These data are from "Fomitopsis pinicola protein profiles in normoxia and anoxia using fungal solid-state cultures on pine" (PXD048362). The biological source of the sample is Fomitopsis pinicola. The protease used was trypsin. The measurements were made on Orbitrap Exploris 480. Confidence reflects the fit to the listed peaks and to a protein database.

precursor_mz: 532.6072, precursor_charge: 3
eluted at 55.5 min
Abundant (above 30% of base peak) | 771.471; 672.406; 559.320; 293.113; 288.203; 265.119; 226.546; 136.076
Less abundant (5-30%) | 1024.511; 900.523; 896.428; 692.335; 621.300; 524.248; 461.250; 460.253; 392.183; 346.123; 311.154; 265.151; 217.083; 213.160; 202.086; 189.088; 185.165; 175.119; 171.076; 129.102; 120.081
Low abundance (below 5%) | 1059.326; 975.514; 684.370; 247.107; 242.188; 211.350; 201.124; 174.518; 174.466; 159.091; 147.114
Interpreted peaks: 175.119: y1 +R, 524.248: y4 +GYE, 621.300: y5 +P, 311.154: y5 2+, 692.335: y6 +A, 896.428: y8 +GF, 1024.511: y9 +K, 217.083: b2 +TD, 346.123: b3 +E, 975.514: b9, 189.088: a2, 120.081: immonium F, 136.076: immonium Y
Assignment: TDEILKGFAPGYER (99%)
Elemental formula: C72H110N18O23; Mass error: +0.4 ppm; Share of listed intensity explained: 27%; Cleavages seen: 8 of 13; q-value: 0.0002; From protein: Dienelactone hydrolase domain-containing protein (FOMPIDRAFT_1023529, S8FHW2); Measured neutral mass: 1594.800 Da
Likely interfering peptide: YEVLVGDIR (2+), giving 288.203: y2, 293.113: b2, 392.183: b3, 460.253: y4, 559.320: y5, 672.406: y6, 771.471: y7